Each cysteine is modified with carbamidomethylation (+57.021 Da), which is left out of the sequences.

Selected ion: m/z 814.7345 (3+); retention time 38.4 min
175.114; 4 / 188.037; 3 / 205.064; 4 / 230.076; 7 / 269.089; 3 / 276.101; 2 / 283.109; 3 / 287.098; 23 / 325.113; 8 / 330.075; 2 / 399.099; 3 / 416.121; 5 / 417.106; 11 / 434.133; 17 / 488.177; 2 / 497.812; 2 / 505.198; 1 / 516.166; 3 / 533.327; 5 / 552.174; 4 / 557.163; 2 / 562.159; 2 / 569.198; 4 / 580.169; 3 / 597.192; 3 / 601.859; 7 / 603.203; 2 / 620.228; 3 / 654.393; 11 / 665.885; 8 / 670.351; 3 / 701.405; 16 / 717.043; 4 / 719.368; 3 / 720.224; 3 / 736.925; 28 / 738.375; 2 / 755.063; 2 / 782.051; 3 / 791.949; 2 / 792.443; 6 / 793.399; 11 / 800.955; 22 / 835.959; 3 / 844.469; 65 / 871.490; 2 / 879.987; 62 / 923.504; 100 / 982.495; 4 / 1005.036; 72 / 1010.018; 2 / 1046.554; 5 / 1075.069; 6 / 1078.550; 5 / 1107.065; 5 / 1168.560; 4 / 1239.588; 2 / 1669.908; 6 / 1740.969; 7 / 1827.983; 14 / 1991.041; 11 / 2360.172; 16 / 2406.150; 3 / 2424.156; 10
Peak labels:
205.064,GM[+15.9949] internal
230.076,b2
269.089,b3-H2O
287.098,b3
416.121,b4-H2O
417.106,b4-NH3
434.133,b4
497.812,y9^2
533.327,y10^2
569.198,a5
580.169,b5-NH3
597.192,b5
601.859,y11^2
620.228,b6-CH4SO
654.393,y6
665.885,y12^2
701.405,y13^2
719.368,y20^3
736.925,y14^2
738.375,y21^3
791.949,y15-H2O^2
792.443,y15-NH3^2
793.399,precursor-CH4SO^3
800.955,y15^2
835.959,y16-NH3^2
844.469,y16^2
879.987,y17^2
923.504,y18^2
1005.036,y19^2
1046.554,y20-CH4SO^2
1075.069,y21-CH4SO^2
1078.550,y20^2
1107.065,y21^2
1669.908,y16-H2O
1740.969,y17-H2O
1827.983,y18-H2O
1991.041,y19-H2O
Top hit: DNGM[+15.9949]YSASQAAQHAALRPPLATR
Assignment confidence: almost certain
Monoisotopic mass: 2441.1870 Da
Matched intensity: 85%
Backbone bonds with an ion: 14 of 22
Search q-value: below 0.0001
Protein: histidine kinase (SMACR_00616, A0A8S8ZHC5)

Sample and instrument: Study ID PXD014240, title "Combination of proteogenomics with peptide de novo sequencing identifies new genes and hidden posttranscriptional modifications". The sample derives from Sordaria macrospora. Experimental condition: strain: R19027 (wild type); genotype: wild type; genome: PRJNA391581; material: mycelium; time: 7 days; medium: BMM liquid medium; method: trypsin digestion, pH 8. Proteolysis was carried out with trypsin.